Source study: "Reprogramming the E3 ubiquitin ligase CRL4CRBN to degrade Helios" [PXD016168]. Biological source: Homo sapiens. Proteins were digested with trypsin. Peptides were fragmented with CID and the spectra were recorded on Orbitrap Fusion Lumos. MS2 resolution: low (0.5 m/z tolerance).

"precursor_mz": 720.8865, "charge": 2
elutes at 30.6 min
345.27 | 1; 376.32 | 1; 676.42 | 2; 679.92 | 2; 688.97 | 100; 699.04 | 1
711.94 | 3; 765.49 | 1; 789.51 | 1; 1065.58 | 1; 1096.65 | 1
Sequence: [TMT6plex]-DTTELM[Oxidation]EK[TMT6plex] (probable, 90%)
Modifications: a TMT 6/10/11-plex tag on the N-terminus, oxidation on M6 and a TMT 6/10/11-plex tag on K8; Molecular formula: C55[13C]8H107N11[15N]2O22S; Calculated mass: 1439.7583 Da; Explained intensity: 9%; Backbone bonds with an ion: 4 of 7; Protein match: A-kinase anchor protein 9 (AKAP9, Q99996); Residues: 937-944; Taxon: Homo sapiens; Order taken from the database: T2-E4, M6-E7
What each peak is:
345.27 | 1 [b1]; 376.32 | 1 [y1]; 676.42 | 2 [b4]; 679.92 | 2 [unassigned]; 688.97 | 100 [unassigned]; 699.04 | 1 [unassigned]
711.94 | 3 [precursor-H2O^2+]; 765.49 | 1 [unassigned]; 789.51 | 1 [b5]; 1065.58 | 1 [b7]; 1096.65 | 1 [unassigned]